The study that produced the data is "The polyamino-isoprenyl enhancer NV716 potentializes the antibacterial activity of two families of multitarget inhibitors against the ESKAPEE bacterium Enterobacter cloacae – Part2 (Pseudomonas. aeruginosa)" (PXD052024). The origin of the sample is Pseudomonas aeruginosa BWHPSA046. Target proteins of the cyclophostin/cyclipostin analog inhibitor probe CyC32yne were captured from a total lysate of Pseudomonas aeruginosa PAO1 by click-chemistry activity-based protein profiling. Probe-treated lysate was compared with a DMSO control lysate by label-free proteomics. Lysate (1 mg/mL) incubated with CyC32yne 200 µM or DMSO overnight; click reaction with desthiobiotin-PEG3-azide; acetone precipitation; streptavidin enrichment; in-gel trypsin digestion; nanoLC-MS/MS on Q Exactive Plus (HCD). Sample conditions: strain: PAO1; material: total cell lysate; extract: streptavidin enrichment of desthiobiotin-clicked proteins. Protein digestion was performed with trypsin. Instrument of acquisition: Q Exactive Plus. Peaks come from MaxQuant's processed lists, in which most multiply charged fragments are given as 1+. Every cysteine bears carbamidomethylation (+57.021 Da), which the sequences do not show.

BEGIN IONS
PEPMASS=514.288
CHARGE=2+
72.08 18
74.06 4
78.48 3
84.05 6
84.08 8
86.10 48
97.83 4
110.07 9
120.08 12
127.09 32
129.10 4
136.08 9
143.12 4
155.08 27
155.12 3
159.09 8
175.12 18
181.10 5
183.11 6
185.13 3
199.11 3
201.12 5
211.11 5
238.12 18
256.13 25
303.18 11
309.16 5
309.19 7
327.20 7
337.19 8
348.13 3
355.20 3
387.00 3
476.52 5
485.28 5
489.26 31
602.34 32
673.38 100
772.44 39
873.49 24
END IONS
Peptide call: GPTVALWGAR, probability 99%
Mods: none; Chemical formula: C47H74N14O12; Calculated monoisotopic mass: 1026.5611 Da; Explained intensity: 83%; Backbone bonds with an ion: 7 of 9; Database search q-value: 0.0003; Observed mass: 1026.561 Da
Peaks accounted for: y1+ +R at 175.12 | y3+ +GA at 303.18 | y4+ +W at 489.26 | y5+ +L at 602.34 | y6+ +A at 673.38 | y7+ +V at 772.44 | y8+ +T at 873.49 | b2+ +GP at 155.08 | b3+ +T at 256.13 | b4+ +V at 355.20 | b3-H2O+ at 238.12 | b4-H2O+ at 337.19 | a2+ at 127.09 | a4+ at 327.20 | internal-PT-H2O at 181.10 | internal-TV-H2O at 183.11 | internal-AL at 185.13 | internal-PT at 199.11 | internal-TV at 201.12 | imm V at 72.08 | imm T at 74.06 | imm L/I at 86.10 | imm W at 159.09